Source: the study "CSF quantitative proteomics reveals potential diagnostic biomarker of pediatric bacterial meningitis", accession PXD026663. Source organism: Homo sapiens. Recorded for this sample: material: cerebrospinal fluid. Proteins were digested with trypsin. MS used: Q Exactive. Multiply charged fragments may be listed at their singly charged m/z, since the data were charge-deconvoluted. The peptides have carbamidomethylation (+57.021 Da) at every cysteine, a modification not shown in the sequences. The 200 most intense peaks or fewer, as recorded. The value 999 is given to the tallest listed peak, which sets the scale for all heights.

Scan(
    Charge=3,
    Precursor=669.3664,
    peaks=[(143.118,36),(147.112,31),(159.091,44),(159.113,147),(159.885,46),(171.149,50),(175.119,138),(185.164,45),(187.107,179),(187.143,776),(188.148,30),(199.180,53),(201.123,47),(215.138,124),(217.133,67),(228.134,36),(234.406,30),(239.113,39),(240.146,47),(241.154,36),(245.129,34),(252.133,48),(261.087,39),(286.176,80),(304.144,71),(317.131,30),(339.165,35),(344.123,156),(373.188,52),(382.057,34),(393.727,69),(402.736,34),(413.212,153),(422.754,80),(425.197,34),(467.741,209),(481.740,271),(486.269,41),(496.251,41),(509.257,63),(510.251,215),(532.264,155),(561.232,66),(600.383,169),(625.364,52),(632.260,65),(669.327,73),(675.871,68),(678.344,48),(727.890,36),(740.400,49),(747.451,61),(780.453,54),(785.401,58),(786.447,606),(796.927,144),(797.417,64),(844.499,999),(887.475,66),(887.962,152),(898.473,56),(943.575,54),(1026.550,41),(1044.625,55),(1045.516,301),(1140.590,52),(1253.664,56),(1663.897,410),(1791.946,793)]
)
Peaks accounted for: 844.499: y7, 1791.946: y15, 187.143: a2, 1663.897: y14, 1045.516: b9-H2O, 481.740: b8(2+), 600.383: y5, 532.264: b9(2+), 887.962: y15-NH3(2+), 796.927: y13(2+), 175.119: y1, 215.138: b2, 422.754: y7(2+), 217.133: internal PF-CO, 887.475: y15-H2O(2+), 747.451: y6, 1044.625: y9, 943.575: y8, 373.188: internal PFQ, 740.400: y12(2+), 678.344: b6, 201.123: internal TV, 486.269: internal PFQL, 239.113: internal HT, 245.129: internal PF, 188.148: a2 M+1
Proposed peptide: TLQALEFHTVPFQLLAR with a sodium ion in place of a proton (+21.982 Da) (unlocalised), very likely
Species: Homo sapiens
Precursor neutral mass: 2005.077 Da